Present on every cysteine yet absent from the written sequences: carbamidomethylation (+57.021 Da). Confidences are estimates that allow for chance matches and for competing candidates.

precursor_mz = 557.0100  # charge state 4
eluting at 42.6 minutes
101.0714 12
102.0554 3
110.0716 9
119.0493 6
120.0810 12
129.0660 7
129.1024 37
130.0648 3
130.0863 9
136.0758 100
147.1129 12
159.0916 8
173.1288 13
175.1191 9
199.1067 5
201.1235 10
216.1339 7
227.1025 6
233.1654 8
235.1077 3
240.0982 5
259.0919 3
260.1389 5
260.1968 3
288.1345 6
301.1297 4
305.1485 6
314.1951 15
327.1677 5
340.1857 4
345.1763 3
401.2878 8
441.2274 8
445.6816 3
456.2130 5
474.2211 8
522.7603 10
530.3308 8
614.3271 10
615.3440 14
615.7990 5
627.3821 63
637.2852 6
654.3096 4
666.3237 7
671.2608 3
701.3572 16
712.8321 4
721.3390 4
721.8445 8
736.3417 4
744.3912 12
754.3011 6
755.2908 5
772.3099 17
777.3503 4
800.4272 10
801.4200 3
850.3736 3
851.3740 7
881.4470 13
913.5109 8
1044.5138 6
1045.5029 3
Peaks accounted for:
ion	m/z
y1 +K	147.1129
y2 +L	260.1968
y6	615.3440
y7 +E	744.3912
y8 +H	881.4470
y8^2	441.2274
y9 +Y	1044.5138
y9^2	522.7603
y10^2 +W	615.7990
y11^2 +T	666.3237
b2 +SK	216.1339
b3 +E	345.1763
b4 +E	474.2211
b5 +Y	637.2852
y1-H2O	129.1024
y1-NH3	130.0863
y12-H2O^2	721.8445
b2-NH3	199.1067
b3-H2O	327.1677
b4-H2O	456.2130
SL-CO internal	173.1288
SL internal	201.1235
EE internal	259.0919
TW-CO internal	260.1389
TW internal	288.1345
YH internal	301.1297
Imm-Q	101.0714
Imm-E	102.0554
Imm-H	110.0716
Imm-Y	136.0758
Imm-W	159.0916
Assignment: SKEEYQQ[+0.9840]TWYHEGPNSLK (confidence 0.45); else SKEEYQ[+0.9840]QTWYHEGPNSLK (confidence 0.40); else SKEEYQQTWYHEGPNSLK selected as M+1 (confidence 0.10)
Protein match: U4/U6 small nuclear ribonucleoprotein Prp4 (PRPF4, O43172) | Residues: 158-175

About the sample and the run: The sample analysed here came from Homo sapiens. Conditions of this sample: material: peripheral blood mononuclear cells; treatment: inflammatory stimulation plus dexamethasone; extract: nuclear proteins; method: Q Exactive LC-MS/MS. Protease used: trypsin. Fragmentation type: HCD.